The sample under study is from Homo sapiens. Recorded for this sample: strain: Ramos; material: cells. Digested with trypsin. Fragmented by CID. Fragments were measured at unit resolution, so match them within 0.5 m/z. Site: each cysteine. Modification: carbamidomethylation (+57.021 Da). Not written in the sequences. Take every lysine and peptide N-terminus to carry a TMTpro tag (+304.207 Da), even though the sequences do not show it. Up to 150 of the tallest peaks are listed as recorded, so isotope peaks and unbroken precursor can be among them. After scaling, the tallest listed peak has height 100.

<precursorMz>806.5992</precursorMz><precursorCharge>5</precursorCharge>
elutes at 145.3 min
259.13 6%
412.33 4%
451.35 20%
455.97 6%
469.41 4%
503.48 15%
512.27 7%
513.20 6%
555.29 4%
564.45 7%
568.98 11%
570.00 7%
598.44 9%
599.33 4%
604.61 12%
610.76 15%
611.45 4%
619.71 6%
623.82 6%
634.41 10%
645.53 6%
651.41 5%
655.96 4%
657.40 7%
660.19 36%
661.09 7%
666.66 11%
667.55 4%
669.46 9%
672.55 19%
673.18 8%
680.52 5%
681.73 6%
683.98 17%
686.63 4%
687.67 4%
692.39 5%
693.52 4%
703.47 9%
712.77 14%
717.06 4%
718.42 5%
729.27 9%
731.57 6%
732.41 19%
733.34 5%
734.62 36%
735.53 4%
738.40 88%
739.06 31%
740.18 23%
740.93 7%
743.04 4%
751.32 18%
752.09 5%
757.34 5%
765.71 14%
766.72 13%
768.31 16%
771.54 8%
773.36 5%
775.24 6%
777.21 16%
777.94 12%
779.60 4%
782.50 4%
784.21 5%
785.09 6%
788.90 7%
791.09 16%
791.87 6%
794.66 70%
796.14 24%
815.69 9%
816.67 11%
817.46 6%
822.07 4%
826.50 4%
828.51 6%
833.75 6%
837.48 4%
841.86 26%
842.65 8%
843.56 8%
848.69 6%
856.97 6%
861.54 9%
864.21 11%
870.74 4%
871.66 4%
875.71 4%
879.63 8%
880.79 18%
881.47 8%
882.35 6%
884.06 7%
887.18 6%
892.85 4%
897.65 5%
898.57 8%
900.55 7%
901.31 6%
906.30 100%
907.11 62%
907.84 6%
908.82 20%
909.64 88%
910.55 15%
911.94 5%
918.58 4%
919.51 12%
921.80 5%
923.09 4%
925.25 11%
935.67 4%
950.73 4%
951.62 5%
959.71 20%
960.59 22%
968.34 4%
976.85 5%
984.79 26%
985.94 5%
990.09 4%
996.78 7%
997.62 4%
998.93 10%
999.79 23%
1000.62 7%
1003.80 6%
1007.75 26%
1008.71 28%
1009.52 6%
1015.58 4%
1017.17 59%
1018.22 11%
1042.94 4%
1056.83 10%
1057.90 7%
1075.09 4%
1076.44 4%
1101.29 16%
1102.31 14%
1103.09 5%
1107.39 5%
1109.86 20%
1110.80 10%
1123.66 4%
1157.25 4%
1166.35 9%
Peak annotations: y12++ 683.98; y16++ 908.82; y17++ +T 959.71; y19++ +WN 1109.86; b7++ 568.98; b13++ 906.30; b14++ +W 998.93; b11++ or y20-H2O+++ 777.21
Best hit: YFAHSILTVSEEEWNTGETYTCVVAHEALPNR via the M+1 peak - 0.60; or YFAHSILTVSEEEWN[+0.9840]TGETYTCVVAHEALPNR - 0.10
The extra dalton could be deamidation or an isotope peak.